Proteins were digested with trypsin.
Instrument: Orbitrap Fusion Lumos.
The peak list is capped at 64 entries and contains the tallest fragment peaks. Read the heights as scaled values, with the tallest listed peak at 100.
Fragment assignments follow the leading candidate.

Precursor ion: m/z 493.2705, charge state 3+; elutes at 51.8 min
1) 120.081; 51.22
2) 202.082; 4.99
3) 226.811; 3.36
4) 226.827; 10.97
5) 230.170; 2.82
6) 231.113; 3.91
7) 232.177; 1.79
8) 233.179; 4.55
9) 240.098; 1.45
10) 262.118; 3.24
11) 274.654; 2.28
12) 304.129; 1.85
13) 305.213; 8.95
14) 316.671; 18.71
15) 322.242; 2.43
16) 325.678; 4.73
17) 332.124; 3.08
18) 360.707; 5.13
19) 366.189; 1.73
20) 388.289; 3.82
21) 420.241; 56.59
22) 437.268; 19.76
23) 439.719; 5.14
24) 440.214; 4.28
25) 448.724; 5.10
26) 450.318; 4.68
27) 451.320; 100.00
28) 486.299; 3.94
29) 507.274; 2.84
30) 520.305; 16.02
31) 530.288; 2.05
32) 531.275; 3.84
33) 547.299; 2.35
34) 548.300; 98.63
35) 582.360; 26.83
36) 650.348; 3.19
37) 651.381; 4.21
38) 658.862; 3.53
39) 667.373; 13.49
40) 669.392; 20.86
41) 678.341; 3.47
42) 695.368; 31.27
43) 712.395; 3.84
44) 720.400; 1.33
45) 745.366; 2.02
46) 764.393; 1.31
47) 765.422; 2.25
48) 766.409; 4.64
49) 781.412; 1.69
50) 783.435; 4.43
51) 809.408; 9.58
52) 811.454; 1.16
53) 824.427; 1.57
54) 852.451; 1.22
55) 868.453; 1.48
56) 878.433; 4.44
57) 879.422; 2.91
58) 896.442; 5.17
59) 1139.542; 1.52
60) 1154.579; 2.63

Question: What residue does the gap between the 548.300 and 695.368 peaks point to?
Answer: Difference 147.068, in line with phenylalanine (F) (residue mass 147.068).

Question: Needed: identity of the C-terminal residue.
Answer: K, that is, lysine.

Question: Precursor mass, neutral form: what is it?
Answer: With 1.00728 as the proton mass, (m/z − 1.00728) × 3 = 1476.790 Da.

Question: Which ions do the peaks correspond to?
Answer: y(1) at 451.320 | y(2) at 582.360 | y(3) at 669.392 | y(4) at 783.435 | b(1) at 420.241 | b(2) at 548.300 | b(3) at 695.368 | b(4) at 809.408 | b(5) at 896.442 | y(3)-H2O at 651.381 | y(4)-H2O at 765.422 | y(4)-NH3 at 766.409 | b(2)-H2O at 530.288 | b(2)-NH3 at 531.275 | b(3)-NH3 at 678.341 | b(5)-H2O at 878.433 | b(5)-NH3 at 879.422 | a(2) at 520.305 | a(3) at 667.373 | a(4) at 781.412 | a(5) at 868.453 | internal NS at 202.082 | internal FN at 262.118 | imm F at 120.081 | cleaved tag at 305.213

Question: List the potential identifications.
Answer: [+304.2071]-DQFNSMK[+304.2071]
How sure: firm, 99%

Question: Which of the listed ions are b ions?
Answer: b1, b2, b3, b4 and b5.